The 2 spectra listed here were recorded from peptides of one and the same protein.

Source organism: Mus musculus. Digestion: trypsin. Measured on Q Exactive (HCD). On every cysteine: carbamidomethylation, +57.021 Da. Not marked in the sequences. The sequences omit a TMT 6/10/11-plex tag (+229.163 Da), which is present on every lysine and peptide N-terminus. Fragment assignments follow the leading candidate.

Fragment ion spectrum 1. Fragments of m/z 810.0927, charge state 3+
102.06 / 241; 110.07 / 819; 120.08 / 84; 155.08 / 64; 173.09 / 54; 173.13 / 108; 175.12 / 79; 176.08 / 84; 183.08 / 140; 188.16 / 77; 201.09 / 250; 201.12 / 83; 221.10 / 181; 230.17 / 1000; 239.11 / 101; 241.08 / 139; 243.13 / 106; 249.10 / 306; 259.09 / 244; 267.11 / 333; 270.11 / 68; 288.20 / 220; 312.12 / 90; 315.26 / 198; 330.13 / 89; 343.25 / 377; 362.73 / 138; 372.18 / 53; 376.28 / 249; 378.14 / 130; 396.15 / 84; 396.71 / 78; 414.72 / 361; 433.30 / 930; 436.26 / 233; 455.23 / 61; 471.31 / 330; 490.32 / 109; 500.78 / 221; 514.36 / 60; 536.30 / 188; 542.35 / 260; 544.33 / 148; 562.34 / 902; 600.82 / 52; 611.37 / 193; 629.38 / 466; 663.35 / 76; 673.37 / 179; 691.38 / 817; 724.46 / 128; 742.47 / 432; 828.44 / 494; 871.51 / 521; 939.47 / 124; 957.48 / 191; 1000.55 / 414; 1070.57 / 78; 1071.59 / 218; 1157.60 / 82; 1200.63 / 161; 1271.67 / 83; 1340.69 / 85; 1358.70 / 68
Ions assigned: [(376.28, "y1"), (433.30, "y2"), (562.34, "y3"), (691.38, "y4"), (828.44, "y5"), (414.72, "y5++"), (957.48, "y6"), (1070.57, "y7"), (1157.60, "y8"), (343.25, "b1"), (471.31, "b2"), (542.35, "b3"), (629.38, "b4"), (742.47, "b5"), (871.51, "b6"), (1000.55, "b7"), (1071.59, "b8"), (1200.63, "b9"), (1271.67, "b10"), (1358.70, "b11"), (544.33, "y3-H2O"), (673.37, "y4-H2O"), (939.47, "y6-H2O"), (611.37, "b4-H2O"), (724.46, "b5-H2O"), (1340.69, "b11-H2O"), (315.26, "a1"), (514.36, "a3"), (173.09, "internal-EA-CO"), (173.13, "internal-SL-CO"), (183.08, "internal-EA-H2O"), (201.09, "internal-EA"), (201.12, "internal-SL"), (239.11, "internal-EH-CO"), (241.08, "internal-EE-H2O"), (243.13, "internal-LE"), (249.10, "internal-EH-H2O"), (259.09, "internal-EE"), (267.11, "internal-EH"), (312.12, "internal-EEA-H2O"), (330.13, "internal-EEA"), (372.18, "internal-LEE"), (378.14, "internal-EHE-H2O"), (396.15, "internal-EHE"), (102.06, "imm E"), (110.07, "imm H"), (230.17, "whole tag")]
Possible sequences:
#1 LQASLEEAEASLEHEEGK [99%]

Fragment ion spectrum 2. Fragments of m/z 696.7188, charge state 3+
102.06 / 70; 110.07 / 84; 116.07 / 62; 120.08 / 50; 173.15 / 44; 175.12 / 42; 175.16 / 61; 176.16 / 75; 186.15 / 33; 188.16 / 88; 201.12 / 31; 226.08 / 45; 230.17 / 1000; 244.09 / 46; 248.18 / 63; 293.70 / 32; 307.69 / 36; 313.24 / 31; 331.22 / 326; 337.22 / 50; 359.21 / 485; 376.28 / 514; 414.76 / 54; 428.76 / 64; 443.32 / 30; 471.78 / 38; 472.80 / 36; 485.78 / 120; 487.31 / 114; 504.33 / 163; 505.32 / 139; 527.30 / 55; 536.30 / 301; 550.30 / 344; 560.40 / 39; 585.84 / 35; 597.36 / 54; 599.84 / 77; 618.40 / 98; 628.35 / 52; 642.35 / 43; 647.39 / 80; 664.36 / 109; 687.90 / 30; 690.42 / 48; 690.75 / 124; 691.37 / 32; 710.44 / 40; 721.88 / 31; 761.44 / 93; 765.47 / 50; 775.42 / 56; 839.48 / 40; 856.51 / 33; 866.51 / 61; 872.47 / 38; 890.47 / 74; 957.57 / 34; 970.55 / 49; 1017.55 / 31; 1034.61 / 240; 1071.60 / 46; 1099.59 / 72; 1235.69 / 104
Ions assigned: [(376.28, "y1"), (504.33, "y2"), (647.39, "y3"), (761.44, "y4"), (890.47, "y5"), (307.69, "b3++"), (856.51, "b5"), (428.76, "b5++"), (970.55, "b6"), (485.78, "b6++"), (1099.59, "b7"), (550.30, "b7++"), (599.84, "b8++"), (664.36, "b9++"), (487.31, "y2-NH3"), (872.47, "y5-H2O"), (597.36, "b3-NH3"), (710.44, "b4-NH3"), (839.48, "b5-NH3"), (1071.60, "a7"), (102.06, "imm E"), (230.17, "whole tag")]
Possible sequences:
#1 VRELENEVENE[Methyl]QK [90%]

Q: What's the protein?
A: Myosin-4 (Myh4, Q5SX39).